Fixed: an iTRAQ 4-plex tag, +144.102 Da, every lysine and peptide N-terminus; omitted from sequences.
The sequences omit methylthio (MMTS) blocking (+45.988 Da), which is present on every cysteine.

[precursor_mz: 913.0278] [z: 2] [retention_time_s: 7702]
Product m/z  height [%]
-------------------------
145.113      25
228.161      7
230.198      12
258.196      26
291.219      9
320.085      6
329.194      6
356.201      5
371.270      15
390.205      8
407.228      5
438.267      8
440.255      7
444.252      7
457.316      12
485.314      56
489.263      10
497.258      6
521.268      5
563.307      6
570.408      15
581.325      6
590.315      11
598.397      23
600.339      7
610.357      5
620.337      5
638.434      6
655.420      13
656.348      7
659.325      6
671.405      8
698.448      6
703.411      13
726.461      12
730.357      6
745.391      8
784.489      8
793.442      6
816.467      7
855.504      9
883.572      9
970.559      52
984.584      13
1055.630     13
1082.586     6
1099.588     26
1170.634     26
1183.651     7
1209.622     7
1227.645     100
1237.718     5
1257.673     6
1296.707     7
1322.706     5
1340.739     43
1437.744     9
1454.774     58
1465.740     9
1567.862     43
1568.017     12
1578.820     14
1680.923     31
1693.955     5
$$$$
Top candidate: IINLGAEGPILTVTNR (prob. 0.99)
Mods: only the fixed ones
Theoretical neutral mass: 1824.0591 Da
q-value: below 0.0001
From protein: mannose-1-phosphate guanylyltransferase (DN052_11070, A0A2W1K2H7)
Protein positions: 45-60
Taxon: Acidithiobacillus ferrooxidans
Residues the ladder does not order: G8-I10, T12-V13, T14-R16
Marked peaks:
1227.645: y12
1454.774: y14
485.314: b3
970.559: y9
1567.862: y15
1340.739: y13
1170.634: y11
1099.588: y10
598.397: b4
371.270: b2
655.420: b5
703.411: y6
457.316: a3
230.198: a1
726.461: b6
590.315: y5
855.504: b7
1437.744: y14-NH3
390.205: y3
1082.586: y10-NH3

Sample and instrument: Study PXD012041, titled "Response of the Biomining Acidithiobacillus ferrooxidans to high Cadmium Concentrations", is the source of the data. Taxon: Acidithiobacillus ferrooxidans ATCC 53993. Conditions of this sample: strain: ATCC 53993; material: cells; itraq mix: control (114), adapted to 100 mM CdSO4 (115), 60 min shock in 75 mM CdSO4 (116). Proteins were proteolysed with trypsin. Tandem mass spectra were obtained on TripleTOF 5600.